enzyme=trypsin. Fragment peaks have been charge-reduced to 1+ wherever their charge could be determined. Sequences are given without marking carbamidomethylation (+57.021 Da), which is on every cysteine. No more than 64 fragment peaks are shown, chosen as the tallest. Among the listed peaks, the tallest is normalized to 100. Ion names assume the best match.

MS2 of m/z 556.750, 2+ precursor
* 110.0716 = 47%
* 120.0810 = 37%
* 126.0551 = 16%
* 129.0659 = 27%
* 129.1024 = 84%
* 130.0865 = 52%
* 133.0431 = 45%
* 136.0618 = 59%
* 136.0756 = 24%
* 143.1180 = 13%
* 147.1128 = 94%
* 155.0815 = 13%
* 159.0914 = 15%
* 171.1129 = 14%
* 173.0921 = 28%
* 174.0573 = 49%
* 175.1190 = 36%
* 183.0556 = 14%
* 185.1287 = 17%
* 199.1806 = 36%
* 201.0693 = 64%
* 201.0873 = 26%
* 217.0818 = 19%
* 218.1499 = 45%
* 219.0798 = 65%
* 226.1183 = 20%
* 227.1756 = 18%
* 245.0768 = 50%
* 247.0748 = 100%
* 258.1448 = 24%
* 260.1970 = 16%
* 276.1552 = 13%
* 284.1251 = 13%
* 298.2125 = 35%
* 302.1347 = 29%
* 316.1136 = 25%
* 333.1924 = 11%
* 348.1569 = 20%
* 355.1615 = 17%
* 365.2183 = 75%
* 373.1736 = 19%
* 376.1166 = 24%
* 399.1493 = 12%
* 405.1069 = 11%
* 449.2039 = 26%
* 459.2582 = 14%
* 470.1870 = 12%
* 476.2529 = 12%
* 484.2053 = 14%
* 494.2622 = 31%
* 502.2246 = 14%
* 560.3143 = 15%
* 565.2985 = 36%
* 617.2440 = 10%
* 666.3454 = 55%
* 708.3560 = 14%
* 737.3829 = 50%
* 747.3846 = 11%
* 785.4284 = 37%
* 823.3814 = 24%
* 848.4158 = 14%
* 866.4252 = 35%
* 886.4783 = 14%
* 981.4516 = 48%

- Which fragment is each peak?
  147.1128 is y1; 218.1499 is y2; 365.2183 is y3; 494.2622 is y4; 565.2985 is y5; 666.3454 is y6; 737.3829 is y7; 866.4252 is y8; 981.4516 is y9; 247.0748 is b2; 376.1166 is b3; 129.1024 is y1-H2O; 130.0865 is y1-NH3; 476.2529 is y4-H2O; 848.4158 is y8-H2O; 219.0798 is a2; 284.1251 is int. EAT-H2O; 302.1347 is int. EAT; 316.1136 is int. DEA; 348.1569 is int. AEF; 373.1736 is int. EATA; 449.2039 is int. TAEF; 120.0810 is Imm-F

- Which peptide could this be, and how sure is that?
  MDEATAEFAK
How sure: near certain, 99%

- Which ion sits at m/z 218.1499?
  m/z 218.1499 is assigned as y2, that is, the last 2 residues (AK), charge 1+.

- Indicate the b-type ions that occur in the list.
  b2 and b3.

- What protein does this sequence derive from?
  Mitochondrial import receptor subunit TOM70 (SFRICE005413.2, A0A2H1VZ49, Spodoptera frugiperda), residues 357 to 366.